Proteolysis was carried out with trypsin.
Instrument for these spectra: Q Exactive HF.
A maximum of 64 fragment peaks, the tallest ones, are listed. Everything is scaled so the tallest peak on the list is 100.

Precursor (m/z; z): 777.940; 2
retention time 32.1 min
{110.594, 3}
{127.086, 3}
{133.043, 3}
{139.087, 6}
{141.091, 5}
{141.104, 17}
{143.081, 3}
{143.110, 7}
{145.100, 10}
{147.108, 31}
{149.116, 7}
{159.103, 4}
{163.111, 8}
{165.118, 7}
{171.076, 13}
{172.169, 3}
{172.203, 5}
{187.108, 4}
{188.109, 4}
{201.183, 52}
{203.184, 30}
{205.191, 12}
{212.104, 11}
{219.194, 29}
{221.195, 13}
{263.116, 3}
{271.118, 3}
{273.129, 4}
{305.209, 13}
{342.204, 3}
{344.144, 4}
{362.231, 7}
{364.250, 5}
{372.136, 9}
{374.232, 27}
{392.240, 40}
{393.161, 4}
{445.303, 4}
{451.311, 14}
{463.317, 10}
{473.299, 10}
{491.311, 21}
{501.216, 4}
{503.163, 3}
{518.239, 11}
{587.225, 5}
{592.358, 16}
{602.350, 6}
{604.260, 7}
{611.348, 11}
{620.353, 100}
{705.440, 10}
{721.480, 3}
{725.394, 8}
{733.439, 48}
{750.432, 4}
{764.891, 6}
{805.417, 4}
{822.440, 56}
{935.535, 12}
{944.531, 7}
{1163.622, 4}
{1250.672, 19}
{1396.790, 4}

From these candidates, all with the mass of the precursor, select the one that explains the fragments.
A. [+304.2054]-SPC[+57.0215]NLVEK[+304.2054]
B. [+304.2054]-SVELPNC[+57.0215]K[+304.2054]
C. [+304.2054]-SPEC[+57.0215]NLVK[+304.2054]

Answer: B, [+304.2054]-SVELPNC[+57.0215]K[+304.2054]. Matched b and y ion counts: 3 for A, 11 for B and 3 for C.

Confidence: near certain, 99%
Labelled peaks:
451.311	y1
611.348	y2
725.394	y3
822.440	y4
935.535	y5
1163.622	y7
392.240	b1
491.311	b2
620.353	b3
733.439	b4
944.531	b6
805.417	y4-17
473.299	b2-18
602.350	b3-18
364.250	a1
463.317	a2
592.358	a3
705.440	a4
212.104	int(PN)
133.043	Imm-C(cam)
305.209	whole tag